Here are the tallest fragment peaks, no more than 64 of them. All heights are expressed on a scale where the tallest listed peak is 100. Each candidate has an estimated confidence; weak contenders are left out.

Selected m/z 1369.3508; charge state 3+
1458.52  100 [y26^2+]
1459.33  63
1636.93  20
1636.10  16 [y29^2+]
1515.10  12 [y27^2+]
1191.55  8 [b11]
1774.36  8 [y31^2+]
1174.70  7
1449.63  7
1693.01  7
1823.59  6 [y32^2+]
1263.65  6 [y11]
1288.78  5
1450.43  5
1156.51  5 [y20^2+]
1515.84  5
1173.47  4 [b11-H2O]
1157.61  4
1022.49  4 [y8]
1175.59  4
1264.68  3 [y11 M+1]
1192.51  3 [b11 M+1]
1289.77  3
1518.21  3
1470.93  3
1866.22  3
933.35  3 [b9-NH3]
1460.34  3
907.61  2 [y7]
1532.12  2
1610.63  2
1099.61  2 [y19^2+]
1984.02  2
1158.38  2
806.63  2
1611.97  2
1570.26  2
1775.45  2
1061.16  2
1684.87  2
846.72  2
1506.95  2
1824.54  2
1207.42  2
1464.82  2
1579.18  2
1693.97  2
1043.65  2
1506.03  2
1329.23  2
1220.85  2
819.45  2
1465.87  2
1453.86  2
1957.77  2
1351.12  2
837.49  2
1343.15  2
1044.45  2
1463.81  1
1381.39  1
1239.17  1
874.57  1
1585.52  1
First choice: SGNSDVYINQIPGGQYTNLQFQAFSLGLADQFEEVKK (probable)
PTMs: none | Theoretical neutral mass: 4105.0069 Da | Intensity explained: 47% | Bonds covered: 10 of 36 | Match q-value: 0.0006 | Measured neutral mass: 4105.031 Da | Residues the ladder does not order: S1-D5, Y7-I8, N9-Q10, P12-T17, L19-L26, G27-A29, Q31-K37

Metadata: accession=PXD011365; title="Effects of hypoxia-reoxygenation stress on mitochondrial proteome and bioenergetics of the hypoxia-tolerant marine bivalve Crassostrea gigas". The sample was sourced from Magallana gigas. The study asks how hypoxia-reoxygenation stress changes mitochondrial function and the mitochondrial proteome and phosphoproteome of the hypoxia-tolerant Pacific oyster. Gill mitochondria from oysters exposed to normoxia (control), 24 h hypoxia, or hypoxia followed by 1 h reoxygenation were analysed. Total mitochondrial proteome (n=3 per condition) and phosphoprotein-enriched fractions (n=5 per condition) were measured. Gill mitochondria isolated; total proteins separated by 1D PAGE and in-gel trypsin digested (LTQ Orbitrap Classic), or phosphoproteins enriched with Pro-Q Diamond, short 1D PAGE cleanup, in-gel digestion, StageTips; C18 nanoLC, data-dependent CID MS/MS on LTQ Orbitrap Velos. Sample details: material: gill mitochondria; extract: phosphoprotein-enriched mitochondrial proteins. Protein digestion was performed with trypsin. Low-resolution MS/MS; allow 0.5 m/z on fragment masses.